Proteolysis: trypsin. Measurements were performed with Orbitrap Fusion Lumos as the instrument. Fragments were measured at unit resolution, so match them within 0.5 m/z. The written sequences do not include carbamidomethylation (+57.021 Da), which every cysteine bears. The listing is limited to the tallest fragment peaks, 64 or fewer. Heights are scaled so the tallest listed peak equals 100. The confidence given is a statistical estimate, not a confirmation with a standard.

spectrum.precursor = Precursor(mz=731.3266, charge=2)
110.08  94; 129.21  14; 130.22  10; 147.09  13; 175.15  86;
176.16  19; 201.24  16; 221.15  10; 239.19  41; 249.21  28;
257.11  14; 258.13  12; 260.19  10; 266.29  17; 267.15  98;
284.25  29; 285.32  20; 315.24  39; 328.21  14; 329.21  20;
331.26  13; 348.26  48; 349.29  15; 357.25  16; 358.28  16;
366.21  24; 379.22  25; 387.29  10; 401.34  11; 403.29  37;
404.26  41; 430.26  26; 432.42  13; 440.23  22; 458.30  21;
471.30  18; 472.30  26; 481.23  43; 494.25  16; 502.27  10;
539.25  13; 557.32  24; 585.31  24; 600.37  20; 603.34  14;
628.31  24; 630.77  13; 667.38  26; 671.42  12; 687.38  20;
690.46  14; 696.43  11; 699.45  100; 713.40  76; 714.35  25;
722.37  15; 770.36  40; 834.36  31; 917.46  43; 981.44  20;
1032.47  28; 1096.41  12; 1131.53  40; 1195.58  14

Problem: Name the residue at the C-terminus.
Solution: It is arginine (R).

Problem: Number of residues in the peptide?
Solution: It contains 12 residues.

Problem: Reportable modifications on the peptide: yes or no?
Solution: Yes. Modification entry: oxidation on M11.

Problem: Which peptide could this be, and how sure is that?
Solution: {"HEVDFPKDDGM[+15.9949]R": "99%"}

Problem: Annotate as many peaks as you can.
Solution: 175.15 y1, 239.19 a2, 249.21 b2-H2O, 267.15 b2, 348.26 b3-H2O, 366.21 b3, 379.22 y3, 481.23 b4, 494.25 y4, 600.37 a5, 628.31 b5, 722.37 parent-H2O++, 834.36 y7, 981.44 y8, 1096.41 y9, 1195.58 y10

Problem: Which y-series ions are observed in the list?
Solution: y1, y3, y4, y7, y8, y9 and y10.

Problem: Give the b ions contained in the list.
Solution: b2, b3, b4 and b5.

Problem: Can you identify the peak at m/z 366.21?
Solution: The peak at m/z 366.21 is the ion b3, which here means the first 3 residues (HEV), charge 1+.